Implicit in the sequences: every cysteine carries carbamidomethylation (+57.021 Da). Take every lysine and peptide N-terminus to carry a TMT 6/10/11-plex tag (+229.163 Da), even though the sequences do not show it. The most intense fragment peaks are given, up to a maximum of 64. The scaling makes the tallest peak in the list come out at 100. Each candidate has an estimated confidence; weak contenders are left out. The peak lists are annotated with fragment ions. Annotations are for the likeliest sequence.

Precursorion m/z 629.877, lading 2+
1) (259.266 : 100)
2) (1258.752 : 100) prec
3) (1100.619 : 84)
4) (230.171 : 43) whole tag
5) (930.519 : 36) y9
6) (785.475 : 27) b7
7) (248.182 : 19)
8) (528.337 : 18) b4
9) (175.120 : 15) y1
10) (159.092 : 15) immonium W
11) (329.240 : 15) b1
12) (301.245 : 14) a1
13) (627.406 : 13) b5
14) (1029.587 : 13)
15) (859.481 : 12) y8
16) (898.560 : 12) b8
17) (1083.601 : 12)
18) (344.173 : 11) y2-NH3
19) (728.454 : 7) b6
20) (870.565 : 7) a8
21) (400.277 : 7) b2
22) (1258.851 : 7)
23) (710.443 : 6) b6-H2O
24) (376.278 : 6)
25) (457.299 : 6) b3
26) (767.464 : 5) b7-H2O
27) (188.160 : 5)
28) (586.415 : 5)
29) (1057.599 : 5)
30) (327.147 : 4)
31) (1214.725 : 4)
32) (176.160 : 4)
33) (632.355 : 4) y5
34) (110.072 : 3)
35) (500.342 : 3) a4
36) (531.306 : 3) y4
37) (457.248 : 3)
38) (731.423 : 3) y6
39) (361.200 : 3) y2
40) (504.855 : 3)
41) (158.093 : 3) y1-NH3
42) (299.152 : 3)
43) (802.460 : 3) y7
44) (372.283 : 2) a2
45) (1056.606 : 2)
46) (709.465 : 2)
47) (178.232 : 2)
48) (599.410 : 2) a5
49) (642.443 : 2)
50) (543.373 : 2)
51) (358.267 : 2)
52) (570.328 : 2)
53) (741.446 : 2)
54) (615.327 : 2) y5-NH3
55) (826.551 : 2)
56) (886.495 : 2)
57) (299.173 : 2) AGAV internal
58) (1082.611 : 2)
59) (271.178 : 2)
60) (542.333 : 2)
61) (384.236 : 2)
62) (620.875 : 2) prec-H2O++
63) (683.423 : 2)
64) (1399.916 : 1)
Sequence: VAGAVTGLWR, 0.99
Modified residues: only the fixed ones
Chemical formula: C55[13C]4H96N15[15N]O14
Calculated mass: 1257.7396 Da
Bonds covered: 9 of 9
Protein: Phenylalanine--tRNA ligase beta subunit (pheT, P17922)
Location: 600-609
Precursor neutral mass: 1257.739 Da

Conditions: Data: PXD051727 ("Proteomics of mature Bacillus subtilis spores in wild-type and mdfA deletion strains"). The sample was prepared from Bacillus subtilis PY79. Recorded for this sample: strain: PY79; material: mature spores; extract: high pH reversed-phase peptide fraction; fraction: 8. Digestion: trypsin. The experiment used Orbitrap Fusion as its mass spectrometer.